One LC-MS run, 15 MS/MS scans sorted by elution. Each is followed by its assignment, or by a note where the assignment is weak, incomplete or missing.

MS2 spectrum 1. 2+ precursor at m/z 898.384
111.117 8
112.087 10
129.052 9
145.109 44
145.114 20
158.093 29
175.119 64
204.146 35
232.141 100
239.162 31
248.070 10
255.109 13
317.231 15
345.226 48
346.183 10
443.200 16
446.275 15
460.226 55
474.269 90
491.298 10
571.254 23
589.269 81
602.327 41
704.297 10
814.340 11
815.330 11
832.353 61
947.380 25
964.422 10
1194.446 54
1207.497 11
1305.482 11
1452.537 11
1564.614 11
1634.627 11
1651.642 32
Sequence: [iTRAQ4plex]-SIEQSC[Carbamidomethyl]DQDENGNR (confidence 99%)
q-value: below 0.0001
Protein's organism: Mus musculus
Order taken from the database: S5-C6, G12-N13
Interpreted peaks: 112.087 [imm R-NH3], 145.109 [tag ion], 158.093 [y1-NH3], 175.119 [y1], 204.146 [a1], 232.141 [b1], 248.070 [internal SC[Carbamidomethyl]], 317.231 [a2], 345.226 [b2], 346.183 [y3], 443.200 [y4-NH3], 446.275 [a3], 460.226 [y4], 474.269 [b3], 571.254 [y5-H2O], 589.269 [y5], 602.327 [b4], 704.297 [y6], 814.340 [y7-H2O], 815.330 [y7-NH3], 832.353 [y7], 947.380 [y8], 964.422 [b7], 1194.446 [y10], 1207.497 [b9], 1305.482 [y11-NH3], 1564.614 [y13]

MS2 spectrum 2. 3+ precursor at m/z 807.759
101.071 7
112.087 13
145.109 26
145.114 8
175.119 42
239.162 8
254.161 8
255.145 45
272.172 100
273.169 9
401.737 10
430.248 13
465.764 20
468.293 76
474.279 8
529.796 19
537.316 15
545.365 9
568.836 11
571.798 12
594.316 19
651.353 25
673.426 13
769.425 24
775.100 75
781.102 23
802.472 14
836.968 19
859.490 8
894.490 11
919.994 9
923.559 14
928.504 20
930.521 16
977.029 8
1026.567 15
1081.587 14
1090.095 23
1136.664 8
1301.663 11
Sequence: [iTRAQ4plex]-QK[iTRAQ4plex]QEGAQENVK[iTRAQ4plex]NS[Phospho]PVPR (confidence 99%)
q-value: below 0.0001
Protein's organism: Mus musculus
Order taken from the database: V10-K11, N12-S13, P14-V15
Interpreted peaks: 101.071 [imm Q], 112.087 [imm R-NH3], 145.109 [tag ion], 175.119 [y1], 254.161 [y2-H2O], 255.145 [y2-NH3], 272.172 [y2], 273.169 [b1], 401.737 [b4²⁺], 430.248 [b5²⁺], 465.764 [b6²⁺], 468.293 [y4], 529.796 [b7²⁺], 537.316 [y5-H3PO4], 545.365 [b2], 568.836 [y9-H3PO4²⁺], 594.316 [b8²⁺], 651.353 [y6-H3PO4], 673.426 [b3], 775.100 [precursor-H3PO4³⁺], 802.472 [b4], 836.968 [b11²⁺], 859.490 [b5], 923.559 [y7-H3PO4], 928.504 [b13-H3PO4²⁺], 930.521 [b6], 977.029 [b14-H3PO4²⁺], 1026.567 [b15-H3PO4²⁺], 1136.664 [y9-H3PO4], 1301.663 [b9]

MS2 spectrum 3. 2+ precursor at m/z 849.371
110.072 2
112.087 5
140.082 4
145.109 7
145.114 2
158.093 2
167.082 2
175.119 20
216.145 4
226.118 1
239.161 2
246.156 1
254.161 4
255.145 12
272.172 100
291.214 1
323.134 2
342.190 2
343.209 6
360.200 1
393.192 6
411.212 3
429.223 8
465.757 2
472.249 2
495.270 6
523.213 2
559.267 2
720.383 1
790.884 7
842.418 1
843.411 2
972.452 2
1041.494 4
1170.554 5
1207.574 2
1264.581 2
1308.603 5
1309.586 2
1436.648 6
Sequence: [iTRAQ4plex]-TM[Oxidation]PS[Phospho]PQAETQDPR (confidence 90%)
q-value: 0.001
Protein's organism: Mus musculus
Order taken from the database: P3-S4, P5-D11
Interpreted peaks: 112.087 [imm R-NH3], 145.109 [tag ion], 158.093 [y1-NH3], 175.119 [y1], 226.118 [internal PQ], 246.156 [b1], 254.161 [y2-H2O], 255.145 [y2-NH3], 272.172 [y2], 393.192 [b2], 559.267 [b4-H3PO4], 1041.494 [y9], 1207.574 [y11-H3PO4]

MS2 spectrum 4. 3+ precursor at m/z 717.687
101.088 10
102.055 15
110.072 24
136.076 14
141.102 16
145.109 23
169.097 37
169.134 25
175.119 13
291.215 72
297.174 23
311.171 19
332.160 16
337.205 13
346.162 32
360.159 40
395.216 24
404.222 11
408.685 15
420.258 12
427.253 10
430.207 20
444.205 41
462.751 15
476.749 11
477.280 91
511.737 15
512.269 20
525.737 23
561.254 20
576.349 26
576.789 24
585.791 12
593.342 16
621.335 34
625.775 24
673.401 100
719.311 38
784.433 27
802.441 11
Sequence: [iTRAQ4plex]-RGS[Phospho]GHPAYAEVEPVGEK[iTRAQ4plex] (confidence 99%)
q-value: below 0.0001
Protein's organism: Mus musculus
Order taken from the database: R1-H5
Interpreted peaks: 102.055 [imm E], 110.072 [imm H], 136.076 [imm Y], 141.102 [internal PA-CO], 145.109 [tag ion], 169.097 [internal PA], 291.215 [y1], 311.171 [b5-H3PO4²⁺], 332.160 [internal PAY], 337.205 [y5²⁺], 360.159 [b5²⁺], 395.216 [b7-H3PO4²⁺], 408.685 [b6²⁺], 420.258 [y2], 427.253 [b3-H3PO4], 444.205 [b7²⁺], 476.749 [b8-H3PO4²⁺], 477.280 [y3], 512.269 [b9-H3PO4²⁺], 525.737 [b8²⁺], 561.254 [b9²⁺], 576.349 [y4], 576.789 [b10-H3PO4²⁺], 621.335 [b5-H3PO4], 625.775 [b10²⁺], 673.401 [y5], 719.311 [b5], 784.433 [y6-H2O], 802.441 [y6]

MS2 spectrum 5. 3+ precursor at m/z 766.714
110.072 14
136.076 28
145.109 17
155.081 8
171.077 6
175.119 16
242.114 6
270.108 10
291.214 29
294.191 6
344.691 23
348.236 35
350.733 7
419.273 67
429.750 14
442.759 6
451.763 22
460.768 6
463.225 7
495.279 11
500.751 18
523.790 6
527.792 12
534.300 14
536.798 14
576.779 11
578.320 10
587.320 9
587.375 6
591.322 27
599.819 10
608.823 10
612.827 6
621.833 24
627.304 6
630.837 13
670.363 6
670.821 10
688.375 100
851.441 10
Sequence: [iTRAQ4plex]-K[iTRAQ4plex]TS[Phospho]LSDSTTSAYPGDAGK[iTRAQ4plex] (confidence 70%) or [iTRAQ4plex]-K[iTRAQ4plex]T[Phospho]SLSDSTTSAYPGDAGK[iTRAQ4plex] (confidence 25%)
The doubt is over which residue is modified.
Protein's organism: Mus musculus
Interpreted peaks, assuming the first: 136.076 [imm Y], 145.109 [tag ion], 155.081 [internal PG], 270.108 [internal PGD], 291.214 [y1], 294.191 [b3-H3PO4²⁺], 344.691 [y6²⁺], 348.236 [y2], 350.733 [b4-H3PO4²⁺], 419.273 [y3], 451.763 [b6-H3PO4²⁺], 495.279 [b7-H3PO4²⁺], 500.751 [b6²⁺], 534.300 [y4], 587.375 [b3-H3PO4], 591.322 [y5], 670.363 [y6-H2O], 688.375 [y6], 851.441 [y7]

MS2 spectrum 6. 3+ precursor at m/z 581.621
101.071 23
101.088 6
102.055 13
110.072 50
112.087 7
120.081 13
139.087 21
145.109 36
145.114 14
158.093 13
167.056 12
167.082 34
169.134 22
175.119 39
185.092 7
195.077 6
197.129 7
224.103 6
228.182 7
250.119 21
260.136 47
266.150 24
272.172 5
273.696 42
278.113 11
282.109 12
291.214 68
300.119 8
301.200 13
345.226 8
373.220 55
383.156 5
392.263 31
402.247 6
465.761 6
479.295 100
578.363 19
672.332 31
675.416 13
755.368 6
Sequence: [iTRAQ4plex]-DIPSDTQS[Phospho]PVSTK[iTRAQ4plex] (confidence 80%) or [iTRAQ4plex]-DIPSDT[Phospho]QSPVSTK[iTRAQ4plex] (confidence 15%)
The doubt is over which residue is modified.
Protein's organism: Mus musculus
Interpreted peaks, assuming the first: 101.071 [imm Q], 145.109 [tag ion], 167.082 [internal PS-H2O], 169.134 [internal PV-CO], 185.092 [internal PS], 197.129 [internal PV], 260.136 [b1], 282.109 [internal PSD-H2O], 291.214 [y1], 300.119 [internal PSD], 345.226 [a2], 373.220 [b2], 392.263 [y2], 479.295 [y3], 578.363 [y4], 672.332 [b5], 675.416 [y5], 755.368 [b6-H2O]

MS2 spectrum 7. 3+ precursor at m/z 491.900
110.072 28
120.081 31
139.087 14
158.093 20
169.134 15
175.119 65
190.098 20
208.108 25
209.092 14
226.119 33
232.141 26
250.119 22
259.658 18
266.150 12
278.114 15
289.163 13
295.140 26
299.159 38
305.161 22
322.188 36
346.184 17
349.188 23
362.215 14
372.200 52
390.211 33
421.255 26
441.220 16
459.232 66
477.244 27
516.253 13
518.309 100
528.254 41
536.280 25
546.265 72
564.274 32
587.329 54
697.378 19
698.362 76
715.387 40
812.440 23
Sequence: [iTRAQ4plex]-SGTSSPQS[Phospho]PVFR (confidence 99%)
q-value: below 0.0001
Protein's organism: Mus musculus
Order taken from the database: P6-S8
Interpreted peaks: 120.081 [imm F], 158.093 [y1-NH3], 175.119 [y1], 226.119 [internal PQ], 232.141 [b1], 259.658 [y4²⁺], 289.163 [b2], 305.161 [y2-NH3], 322.188 [y2], 362.215 [a3], 372.200 [b3-H2O], 390.211 [b3], 421.255 [y3], 477.244 [b4], 518.309 [y4], 536.280 [a5], 546.265 [b5-H2O], 564.274 [b5], 587.329 [y5-H3PO4], 715.387 [y6-H3PO4], 812.440 [y7-H3PO4]

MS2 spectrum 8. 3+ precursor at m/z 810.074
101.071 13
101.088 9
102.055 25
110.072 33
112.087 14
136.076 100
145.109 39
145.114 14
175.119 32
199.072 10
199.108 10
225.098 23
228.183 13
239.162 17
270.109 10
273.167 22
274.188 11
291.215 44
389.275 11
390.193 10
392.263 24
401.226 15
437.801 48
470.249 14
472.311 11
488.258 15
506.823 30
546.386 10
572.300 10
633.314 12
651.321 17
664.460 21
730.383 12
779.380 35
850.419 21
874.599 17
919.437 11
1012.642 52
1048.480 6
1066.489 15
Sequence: [iTRAQ4plex]-QQSYQASEYASS[Phospho]PIK[iTRAQ4plex]TK[iTRAQ4plex] (confidence 95%)
Protein's organism: Mus musculus
Order taken from the database: S7-E8, Y9-S12
Interpreted peaks: 101.071 [imm Q], 102.055 [imm E], 136.076 [imm Y], 145.109 [tag ion], 273.167 [b1], 274.188 [y1-NH3], 291.215 [y1], 389.275 [y4²⁺], 392.263 [y2], 401.226 [b2], 437.801 [y5²⁺], 470.249 [b3-H2O], 472.311 [y6-H3PO4²⁺], 488.258 [b3], 633.314 [b4-H2O], 651.321 [b4], 664.460 [y3], 779.380 [b5], 850.419 [b6], 874.599 [y5], 919.437 [b7-H2O], 1048.480 [b8-H2O], 1066.489 [b8]

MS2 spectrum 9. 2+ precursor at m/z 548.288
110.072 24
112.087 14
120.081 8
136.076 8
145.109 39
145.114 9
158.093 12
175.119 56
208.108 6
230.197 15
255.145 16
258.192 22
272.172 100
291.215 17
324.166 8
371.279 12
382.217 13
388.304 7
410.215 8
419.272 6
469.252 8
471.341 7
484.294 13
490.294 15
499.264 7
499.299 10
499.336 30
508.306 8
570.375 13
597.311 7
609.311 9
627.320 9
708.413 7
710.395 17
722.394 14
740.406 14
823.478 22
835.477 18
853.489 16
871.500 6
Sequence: [iTRAQ4plex]-LLQASS[Phospho]PR (confidence 95%)
Protein's organism: Mus musculus
Order taken from the database: S5-S6
Interpreted peaks: 112.087 [imm R-NH3], 145.109 [tag ion], 158.093 [y1-NH3], 175.119 [y1], 230.197 [a1], 255.145 [y2-NH3], 258.192 [b1], 272.172 [y2], 371.279 [b2], 471.341 [a3], 499.264 [y5-H3PO4], 499.299 [precursor-H3PO4²⁺], 499.336 [b3], 570.375 [b4], 627.320 [y6-H3PO4], 740.406 [y7-H3PO4], 823.478 [b7-H3PO4]

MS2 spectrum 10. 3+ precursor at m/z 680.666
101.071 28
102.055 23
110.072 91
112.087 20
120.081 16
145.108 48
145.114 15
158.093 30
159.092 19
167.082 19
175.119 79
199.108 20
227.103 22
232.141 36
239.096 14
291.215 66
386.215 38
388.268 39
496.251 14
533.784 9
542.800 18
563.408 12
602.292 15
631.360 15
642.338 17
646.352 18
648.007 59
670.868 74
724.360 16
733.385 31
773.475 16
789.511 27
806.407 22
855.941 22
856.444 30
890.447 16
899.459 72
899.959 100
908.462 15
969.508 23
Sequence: [iTRAQ4plex]-SVS[Phospho]SDSLGPPRPVSTSSR (confidence 55%) or [iTRAQ4plex]-SVSS[Phospho]DSLGPPRPVSTSSR (confidence 35%)
The doubt is over which residue is modified.
Protein's organism: Mus musculus
Interpreted peaks, assuming the first: 112.087 [imm R-NH3], 145.108 [tag ion], 158.093 [y1-NH3], 175.119 [y1], 232.141 [b1], 533.784 [y10-NH3²⁺], 602.292 [b5-H3PO4], 648.007 [precursor-H3PO4³⁺], 670.868 [y13²⁺], 733.385 [y7], 806.407 [y16-H3PO4²⁺], 855.941 [y17-H3PO4²⁺], 856.444 [y17-H3PO4²⁺ iso1], 969.508 [y9-NH3]

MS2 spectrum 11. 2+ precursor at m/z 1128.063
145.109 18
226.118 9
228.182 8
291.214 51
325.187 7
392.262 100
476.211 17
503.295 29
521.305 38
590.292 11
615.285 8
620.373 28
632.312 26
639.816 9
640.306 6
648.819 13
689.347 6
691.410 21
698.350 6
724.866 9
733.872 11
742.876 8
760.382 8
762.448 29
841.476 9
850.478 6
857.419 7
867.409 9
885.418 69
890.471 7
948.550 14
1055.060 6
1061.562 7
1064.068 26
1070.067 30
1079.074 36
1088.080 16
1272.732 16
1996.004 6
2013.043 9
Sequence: [iTRAQ4plex]-SEDRPSS[Phospho]PQVSVAAVETK[iTRAQ4plex] (confidence 90%) or [iTRAQ4plex]-SEDRPS[Phospho]SPQVSVAAVETK[iTRAQ4plex] (confidence 5%)
The doubt is over which residue is modified.
Order taken from the database: S1-D3, P5-S7, P8-V10, S11-V12
Interpreted peaks, assuming the first: 145.109 [tag ion], 226.118 [internal PQ], 291.214 [y1], 325.187 [internal PQV], 392.262 [y2], 476.211 [b3], 503.295 [y3-H2O], 521.305 [y3], 615.285 [b4-NH3], 620.373 [y4], 632.312 [b4], 648.819 [b11-H3PO4²⁺], 691.410 [y5], 698.350 [b12-H3PO4²⁺], 733.872 [b13-H3PO4²⁺], 762.448 [y6], 841.476 [y15-H3PO4²⁺], 885.418 [b7-H3PO4], 948.550 [y8], 1079.074 [precursor-H3PO4²⁺], 1272.732 [y11]

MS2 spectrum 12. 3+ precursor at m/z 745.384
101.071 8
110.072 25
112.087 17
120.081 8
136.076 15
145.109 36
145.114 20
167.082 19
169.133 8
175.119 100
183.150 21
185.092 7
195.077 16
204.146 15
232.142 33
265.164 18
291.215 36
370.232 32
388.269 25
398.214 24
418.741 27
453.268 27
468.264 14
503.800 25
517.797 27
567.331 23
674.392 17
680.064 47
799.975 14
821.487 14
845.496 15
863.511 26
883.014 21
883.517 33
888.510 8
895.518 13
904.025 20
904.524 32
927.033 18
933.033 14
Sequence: [iTRAQ4plex]-SPS[Phospho]PLRGNVVPS[Phospho]PLPTRR (confidence 95%)
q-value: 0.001
Protein's organism: Mus musculus
Order taken from the database: P2-S12, P13-L14, P15-R17
Interpreted peaks: 112.087 [imm R-NH3], 145.109 [tag ion], 175.119 [y1], 204.146 [a1], 232.142 [b1], 265.164 [y4²⁺], 370.232 [y6²⁺], 398.214 [b3-H3PO4], 453.268 [y8-H3PO4²⁺], 468.264 [b8-H3PO4²⁺], 517.797 [b9-H3PO4²⁺], 567.331 [b10-H3PO4²⁺], 821.487 [b7-H3PO4]

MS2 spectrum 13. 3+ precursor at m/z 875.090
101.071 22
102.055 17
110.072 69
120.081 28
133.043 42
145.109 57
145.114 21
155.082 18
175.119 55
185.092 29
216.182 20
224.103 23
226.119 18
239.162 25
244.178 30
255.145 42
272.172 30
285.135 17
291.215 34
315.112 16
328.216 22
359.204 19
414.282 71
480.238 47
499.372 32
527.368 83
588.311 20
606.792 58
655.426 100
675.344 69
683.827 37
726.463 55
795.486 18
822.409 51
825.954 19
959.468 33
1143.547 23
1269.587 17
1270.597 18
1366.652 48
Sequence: [iTRAQ4plex]-VLGLQAC[Carbamidomethyl]ATTPGS[Phospho]PSHFSQTSPR (confidence 95%)
Protein's organism: Mus musculus
Order taken from the database: L2-G3, C7-S13, P14-S15, Q19-T20
Interpreted peaks: 101.071 [imm Q], 110.072 [imm H], 120.081 [imm F], 133.043 [imm C(cam)], 145.109 [tag ion], 155.082 [internal PG], 175.119 [y1], 185.092 [internal PS], 216.182 [a1], 244.178 [b1], 255.145 [y2-NH3], 272.172 [y2], 285.135 [internal HF], 359.204 [y3], 414.282 [b3], 480.238 [y8²⁺], 499.372 [a4], 527.368 [b4], 588.311 [y5], 606.792 [y11-H3PO4²⁺], 655.426 [b5], 675.344 [y6], 683.827 [y13-H3PO4²⁺], 726.463 [b6], 822.409 [y7], 959.468 [y8], 1143.547 [y10], 1269.587 [y12-H3PO4], 1270.597 [y12-H3PO4 iso1], 1366.652 [y13-H3PO4]

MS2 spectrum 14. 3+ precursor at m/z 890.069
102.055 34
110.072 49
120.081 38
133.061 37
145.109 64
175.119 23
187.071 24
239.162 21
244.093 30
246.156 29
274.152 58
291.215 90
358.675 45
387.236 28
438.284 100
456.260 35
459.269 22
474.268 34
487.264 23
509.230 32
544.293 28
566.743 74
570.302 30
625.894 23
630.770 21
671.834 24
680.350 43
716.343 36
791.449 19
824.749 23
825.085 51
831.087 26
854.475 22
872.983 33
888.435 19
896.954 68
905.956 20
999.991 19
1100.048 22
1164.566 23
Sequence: [iTRAQ4plex]-ELSHS[Phospho]PPRENS[Phospho]FESSLEFK[iTRAQ4plex] (confidence 80%)
Interpreted peaks: 102.055 [imm E], 110.072 [imm H], 120.081 [imm F], 145.109 [tag ion], 244.093 [internal EN], 246.156 [a1], 274.152 [b1], 291.215 [y1], 387.236 [b2], 438.284 [y2], 456.260 [b3-H2O], 474.268 [b3], 680.350 [b5-H3PO4], 854.475 [y6], 896.954 [y14-H3PO4²⁺]

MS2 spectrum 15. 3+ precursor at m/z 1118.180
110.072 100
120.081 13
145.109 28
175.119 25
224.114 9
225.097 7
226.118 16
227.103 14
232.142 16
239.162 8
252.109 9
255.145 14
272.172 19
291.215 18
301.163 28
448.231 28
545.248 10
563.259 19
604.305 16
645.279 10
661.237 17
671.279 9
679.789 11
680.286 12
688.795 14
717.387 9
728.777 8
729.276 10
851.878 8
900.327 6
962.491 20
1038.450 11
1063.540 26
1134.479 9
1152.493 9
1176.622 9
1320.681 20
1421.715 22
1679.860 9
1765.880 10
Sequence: [iTRAQ4plex]-SS[Phospho]FDSSTAENHSLSGSLTGSLTGSTLSSASPR (confidence 95%) or [iTRAQ4plex]-S[Phospho]SFDSSTAENHSLSGSLTGSLTGSTLSSASPR (confidence 5%)
The doubt is over which residue is modified.
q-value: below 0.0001
Protein's organism: Mus musculus
Order taken from the database: S2-D4, S5-L13, S14-L17, G19-S20, G23-T25, S27-S30
Interpreted peaks, assuming the first: 110.072 [imm H], 120.081 [imm F], 145.109 [tag ion], 175.119 [y1], 224.114 [internal NH-CO], 225.097 [internal HS], 232.142 [b1], 252.109 [internal NH], 255.145 [y2-NH3], 272.172 [y2], 301.163 [b2-H3PO4], 448.231 [b3-H3PO4], 563.259 [b4-H3PO4], 604.305 [y6], 645.279 [b11-H3PO4²⁺], 661.237 [b4], 688.795 [b12-H3PO4²⁺], 717.387 [y7], 728.777 [b12-H2O²⁺], 729.276 [b12-NH3²⁺], 962.491 [y10], 1038.450 [b9-H3PO4], 1063.540 [y11], 1152.493 [b10-H3PO4], 1176.622 [y12], 1320.681 [y14], 1421.715 [y15], 1765.880 [y19]

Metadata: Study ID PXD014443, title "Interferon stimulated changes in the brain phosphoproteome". The analysed material came from Mus musculus. Experimental condition: material: primary astrocytes; extract: singly phosphorylated peptides; fraction: 2. The digesting enzyme was trypsin. MS instrument: Q Exactive.